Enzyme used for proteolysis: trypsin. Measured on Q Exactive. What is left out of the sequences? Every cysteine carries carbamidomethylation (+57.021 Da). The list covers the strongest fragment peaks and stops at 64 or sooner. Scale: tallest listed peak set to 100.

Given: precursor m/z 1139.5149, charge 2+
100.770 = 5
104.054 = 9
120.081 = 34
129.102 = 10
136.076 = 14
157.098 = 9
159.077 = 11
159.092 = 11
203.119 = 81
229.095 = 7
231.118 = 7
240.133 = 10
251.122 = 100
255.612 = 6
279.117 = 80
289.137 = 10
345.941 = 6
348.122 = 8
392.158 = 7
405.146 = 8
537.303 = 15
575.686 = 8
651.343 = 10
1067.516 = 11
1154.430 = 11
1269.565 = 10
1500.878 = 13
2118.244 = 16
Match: FMVGTMDINSDTEWNNYLK
Posterior probability: 90%
Not ruled out: none close
PTMs: none
Monoisotopic mass: 2277.0082 Da
Backbone bonds with an ion: 5 of 18
Protein: Extracellular solute-binding protein (HMPREF9195_01129, A0AA87NQK7)
Stretches of unproven order: F1-M2, V3-N9, S10-D11, T12-W14, N16-K19
Annotated peaks:
537.303 → y4
651.343 → y5
1067.516 → y8
1269.565 → y10
279.117 → b2
129.102 → y1-H2O
251.122 → a2
157.098 → internal-VG
159.077 → internal-GT
229.095 → internal-NN
231.118 → internal-MV
348.122 → internal-TMD
392.158 → internal-NNY
405.146 → internal-GTMD
104.054 → immonium M
120.081 → immonium F
136.076 → immonium Y
159.092 → immonium W